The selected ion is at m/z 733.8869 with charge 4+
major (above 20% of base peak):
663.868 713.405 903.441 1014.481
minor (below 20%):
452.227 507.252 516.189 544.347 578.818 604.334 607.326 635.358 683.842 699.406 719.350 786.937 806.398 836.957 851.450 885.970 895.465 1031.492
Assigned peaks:
604.334 → y6
719.350 → y7
806.398 → y8
903.441 → y9
452.227 → y9^2
1031.492 → y10
544.347 → b5
578.818 → b11^2
635.358 → b12^2
663.868 → b13^2
713.405 → b14^2
786.937 → b15^2
851.450 → b16^2
1014.481 → y10-NH3
507.252 → y10-H2O^2
885.970 → b17-H2O^2
Possible identities: {"VTKSKPETGEVIGVFESLQPSDTDLGAK": 0.90}
Modified residues: none | Calculated monoisotopic mass: 2931.5077 Da | Precursor mass error: +3.7 ppm | Intensity explained: 90% | Bond coverage: 12 of 27 | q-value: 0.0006 | Protein match: Oxygen-evolving enhancer protein 1-1, chloroplastic (PSBO1, P23321) | Neutral mass: 2931.518 Da

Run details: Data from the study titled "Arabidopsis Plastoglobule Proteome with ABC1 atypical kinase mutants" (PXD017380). The sample analysed here came from Arabidopsis thaliana. Conditions of this sample: strain: Col-0; time: 2.5 weeks growth; medium: soil, 16 hour photoperiod. The protease used was trypsin. The mass spectrometer was Q Exactive.